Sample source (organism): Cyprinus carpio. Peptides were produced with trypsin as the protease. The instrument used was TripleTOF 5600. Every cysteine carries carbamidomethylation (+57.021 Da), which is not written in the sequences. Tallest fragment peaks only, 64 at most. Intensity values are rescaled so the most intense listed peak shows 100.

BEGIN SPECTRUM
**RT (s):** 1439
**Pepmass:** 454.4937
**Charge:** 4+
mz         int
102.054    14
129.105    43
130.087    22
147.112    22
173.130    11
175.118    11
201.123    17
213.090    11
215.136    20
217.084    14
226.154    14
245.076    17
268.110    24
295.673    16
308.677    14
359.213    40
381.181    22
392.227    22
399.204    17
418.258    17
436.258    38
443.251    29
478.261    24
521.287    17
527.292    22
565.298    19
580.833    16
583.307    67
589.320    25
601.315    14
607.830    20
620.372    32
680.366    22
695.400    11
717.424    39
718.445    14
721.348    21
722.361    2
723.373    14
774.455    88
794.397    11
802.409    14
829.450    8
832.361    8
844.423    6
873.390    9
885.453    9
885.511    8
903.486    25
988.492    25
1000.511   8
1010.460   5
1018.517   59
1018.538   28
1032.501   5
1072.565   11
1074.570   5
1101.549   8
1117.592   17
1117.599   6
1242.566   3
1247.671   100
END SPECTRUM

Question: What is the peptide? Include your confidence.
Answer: EIKTEPVDEGPPKFTK - very high, 99%

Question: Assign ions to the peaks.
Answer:
147.112: y_1
620.372: y_5
717.424: y_6
359.213: y_6++
774.455: y_7
903.486: y_8
1018.517: y_9
1117.592: y_10
601.315: b_5
130.087: y_1-NH3
1000.511: y_9-H2O
583.307: b_5-H2O
680.366: b_6-H2O
102.054: a_1
215.136: a_2
226.154: internal PK
245.076: internal DE

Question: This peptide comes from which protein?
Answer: peptidylprolyl isomerase (fkbp3, A0A8C1RE74), residues 96 to 111; the same sequence is also encoded elsewhere (other genes: 1).

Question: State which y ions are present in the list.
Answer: y1, y5, y6, y7, y8, y9 and y10.

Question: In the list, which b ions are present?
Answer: b5.

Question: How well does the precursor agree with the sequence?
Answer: The error is -0.3 ppm, given a calculated m/z of 454.4938.